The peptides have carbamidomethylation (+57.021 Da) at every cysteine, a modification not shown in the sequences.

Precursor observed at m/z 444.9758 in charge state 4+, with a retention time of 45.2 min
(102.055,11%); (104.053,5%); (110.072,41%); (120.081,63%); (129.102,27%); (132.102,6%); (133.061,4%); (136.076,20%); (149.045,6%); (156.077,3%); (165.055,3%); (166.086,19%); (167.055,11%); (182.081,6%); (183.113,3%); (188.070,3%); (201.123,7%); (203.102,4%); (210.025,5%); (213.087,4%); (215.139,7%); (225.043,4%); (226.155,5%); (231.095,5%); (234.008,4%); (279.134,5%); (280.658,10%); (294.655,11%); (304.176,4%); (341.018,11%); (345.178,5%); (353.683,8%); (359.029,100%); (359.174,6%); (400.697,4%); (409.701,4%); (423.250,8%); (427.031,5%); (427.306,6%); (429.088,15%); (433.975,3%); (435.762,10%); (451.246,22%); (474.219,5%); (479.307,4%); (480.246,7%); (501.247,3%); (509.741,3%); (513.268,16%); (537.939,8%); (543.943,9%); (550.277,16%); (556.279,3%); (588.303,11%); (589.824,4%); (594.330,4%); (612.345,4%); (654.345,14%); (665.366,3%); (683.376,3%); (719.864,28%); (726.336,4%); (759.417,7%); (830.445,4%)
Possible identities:
* RFFHETEAPRPKDF | 99%
PTMs: none
Elemental formula: C82H117N23O22
Cleavages seen: 8 of 13
Neutral mass: 1775.874 Da
Peptide ends: one end was not made by the enzyme
Residues whose order the peaks leave open: R1-F2, P9-D13
Ions assigned:
(102.055,11%) "imm(E)"; (104.053,5%) "unknown"; (110.072,41%) "imm(H)"; (120.081,63%) "imm(F)"; (129.102,27%) "unknown"; (132.102,6%) "unknown"; (133.061,4%) "unknown"; (136.076,20%) "unknown"; (149.045,6%) "unknown"; (156.077,3%) "unknown"; (165.055,3%) "unknown"; (166.086,19%) "y1"; (167.055,11%) "unknown"; (182.081,6%) "unknown"; (183.113,3%) "unknown"; (188.070,3%) "unknown"; (201.123,7%) "unknown"; (203.102,4%) "unknown"; (210.025,5%) "unknown"; (213.087,4%) "unknown"; (215.139,7%) "unknown"; (225.043,4%) "unknown"; (226.155,5%) "unknown"; (231.095,5%) "unknown"; (234.008,4%) "unknown"; (279.134,5%) "unknown"; (280.658,10%) "unknown"; (294.655,11%) "b4(2+)"; (304.176,4%) "b2"; (341.018,11%) "unknown"; (345.178,5%) "unknown"; (353.683,8%) "unknown"; (359.029,100%) "unknown"; (359.174,6%) "b5(2+)"; (400.697,4%) "b6-H2O(2+)"; (409.701,4%) "b6(2+)"; (423.250,8%) "a3"; (427.031,5%) "unknown"; (427.306,6%) "unknown"; (429.088,15%) "unknown"; (433.975,3%) "unknown"; (435.762,10%) "unknown"; (451.246,22%) "b3"; (474.219,5%) "b7(2+)"; (479.307,4%) "internal-PRPK"; (480.246,7%) "y8(2+)"; (501.247,3%) "unknown"; (509.741,3%) "b8(2+)"; (513.268,16%) "unknown"; (537.939,8%) "b13(3+)"; (543.943,9%) "unknown"; (550.277,16%) "unknown"; (556.279,3%) "unknown"; (588.303,11%) "b4"; (589.824,4%) "unknown"; (594.330,4%) "unknown"; (612.345,4%) "unknown"; (654.345,14%) "unknown"; (665.366,3%) "unknown"; (683.376,3%) "unknown"; (719.864,28%) "unknown"; (726.336,4%) "unknown"; (759.417,7%) "y6"; (830.445,4%) "y7"

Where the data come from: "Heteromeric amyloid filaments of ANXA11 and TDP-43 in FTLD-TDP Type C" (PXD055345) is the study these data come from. The sample material stems from Homo sapiens. The sample: material: prefrontal cortex, sarkosyl-insoluble filament extract; clinical group: FTLD-TDP type C; extract: sarkosyl-insoluble, chymotrypsin digest; fraction: 3. Protease: chymotrypsin. The measurements used Q Exactive Plus as the mass spectrometer and HCD for fragmentation.